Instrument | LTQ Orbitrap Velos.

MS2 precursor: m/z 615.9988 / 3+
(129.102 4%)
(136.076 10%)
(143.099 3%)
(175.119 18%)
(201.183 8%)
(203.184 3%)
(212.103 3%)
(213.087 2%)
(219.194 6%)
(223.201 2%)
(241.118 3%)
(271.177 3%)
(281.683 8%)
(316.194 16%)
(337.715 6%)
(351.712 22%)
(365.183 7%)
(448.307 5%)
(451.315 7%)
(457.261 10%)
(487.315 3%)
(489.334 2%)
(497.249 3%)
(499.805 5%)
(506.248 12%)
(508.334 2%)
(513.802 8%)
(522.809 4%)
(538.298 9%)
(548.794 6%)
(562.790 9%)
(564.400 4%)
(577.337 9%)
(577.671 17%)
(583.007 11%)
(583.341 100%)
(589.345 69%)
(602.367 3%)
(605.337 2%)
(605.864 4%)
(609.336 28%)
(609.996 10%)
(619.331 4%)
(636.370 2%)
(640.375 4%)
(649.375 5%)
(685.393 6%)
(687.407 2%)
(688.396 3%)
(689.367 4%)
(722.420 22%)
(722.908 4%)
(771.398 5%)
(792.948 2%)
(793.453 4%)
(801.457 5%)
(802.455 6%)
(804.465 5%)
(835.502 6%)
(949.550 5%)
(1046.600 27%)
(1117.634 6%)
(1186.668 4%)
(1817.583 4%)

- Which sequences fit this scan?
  {"(+304.21)-TRS(+79.97)APNLLASYIR": "fairly confident"}

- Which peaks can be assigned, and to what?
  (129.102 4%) unassigned
(136.076 10%) imm(Y)
(143.099 3%) unassigned
(175.119 18%) y1
(201.183 8%) unassigned
(203.184 3%) unassigned
(212.103 3%) internal PN
(213.087 2%) unassigned
(219.194 6%) unassigned
(223.201 2%) unassigned
(241.118 3%) unassigned
(271.177 3%) y2-NH3
(281.683 8%) b2(2+)
(316.194 16%) b3-H3PO4(2+)
(337.715 6%) unassigned
(351.712 22%) b4-H3PO4(2+)
(365.183 7%) b3(2+)
(448.307 5%) unassigned
(451.315 7%) unassigned
(457.261 10%) b6-H3PO4(2+)
(487.315 3%) unassigned
(489.334 2%) unassigned
(497.249 3%) b6-H2O(2+)
(499.805 5%) unassigned
(506.248 12%) b6(2+)
(508.334 2%) unassigned
(513.802 8%) b7-H3PO4(2+)
(522.809 4%) unassigned
(538.298 9%) y4
(548.794 6%) unassigned
(562.790 9%) b7(2+)
(564.400 4%) unassigned
(577.337 9%) unassigned
(577.671 17%) unassigned
(583.007 11%) unassigned
(583.341 100%) parent-H3PO4(3+)
(589.345 69%) unassigned
(602.367 3%) unassigned
(605.337 2%) unassigned
(605.864 4%) b9-H3PO4(2+)
(609.336 28%) y5
(609.996 10%) parent-H2O(3+)
(619.331 4%) b8(2+)
(636.370 2%) unassigned
(640.375 4%) unassigned
(649.375 5%) b10-H3PO4(2+)
(685.393 6%) unassigned
(687.407 2%) unassigned
(688.396 3%) unassigned
(689.367 4%) b10-H2O(2+)
(722.420 22%) y6
(722.908 4%) unassigned
(771.398 5%) b11-NH3(2+)
(792.948 2%) unassigned
(793.453 4%) unassigned
(801.457 5%) unassigned
(802.455 6%) unassigned
(804.465 5%) unassigned
(835.502 6%) y7
(949.550 5%) y8
(1046.600 27%) y9
(1117.634 6%) y10
(1186.668 4%) y11-H3PO4
(1817.583 4%) unassigned